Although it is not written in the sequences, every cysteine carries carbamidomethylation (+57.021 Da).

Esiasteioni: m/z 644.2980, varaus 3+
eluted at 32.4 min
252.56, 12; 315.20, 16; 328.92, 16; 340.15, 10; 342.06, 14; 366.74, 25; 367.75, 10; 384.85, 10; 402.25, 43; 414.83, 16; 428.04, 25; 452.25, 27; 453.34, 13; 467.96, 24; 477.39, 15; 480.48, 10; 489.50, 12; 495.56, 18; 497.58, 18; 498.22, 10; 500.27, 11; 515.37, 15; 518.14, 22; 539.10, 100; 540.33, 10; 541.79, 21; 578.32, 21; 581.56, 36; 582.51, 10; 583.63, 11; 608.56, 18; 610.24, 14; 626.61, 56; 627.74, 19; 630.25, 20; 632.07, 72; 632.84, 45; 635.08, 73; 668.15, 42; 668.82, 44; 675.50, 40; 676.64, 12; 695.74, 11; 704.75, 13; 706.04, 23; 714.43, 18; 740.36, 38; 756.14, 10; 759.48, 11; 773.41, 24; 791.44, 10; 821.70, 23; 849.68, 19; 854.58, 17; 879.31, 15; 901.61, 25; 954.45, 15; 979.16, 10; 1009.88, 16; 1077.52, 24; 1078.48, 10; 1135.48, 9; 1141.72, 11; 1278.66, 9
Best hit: YTRPEMAEVWSEYNR
Confidence: 99%
Mods: none
Formula: C85H123N23O27S
Calculated monoisotopic mass: 1929.8679 Da
Mass error: +2.2 ppm
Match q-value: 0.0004
Protein match: Adenylosuccinate lyase (C8U37_11340, A0A2T5IIG7)
Protein positions: 5-19
Species: Trichococcus patagoniensis
Interpreted peaks: 452.25 (y3), 477.39 (y7++), 500.27 (b4-H2O), 518.14 (b4), 539.10 (b9++), 541.79 (y8++), 581.56 (y4), 582.51 (y4 isotope), 630.25 (b5-NH3), 632.07 (b10++), 668.15 (y5), 675.50 (b11++), 740.36 (b12++), 756.14 (y12++), 854.58 (y6), 879.31 (b14++), 1077.52 (b9), 1078.48 (b9 isotope)

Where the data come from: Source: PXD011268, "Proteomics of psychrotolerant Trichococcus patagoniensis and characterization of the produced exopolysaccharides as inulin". The biological material was derived from Trichococcus patagoniensis. Conditions of this sample: strain: DSM 18806T; material: cells; treatment: growth at 30 °C; extract: French press lysate, in-gel tryptic digest; fraction: gel slice b. Peptides were produced with trypsin as the protease. Instrument: LTQ Orbitrap; fragmentation: CID. Low-resolution MS/MS; allow 0.5 m/z on fragment masses.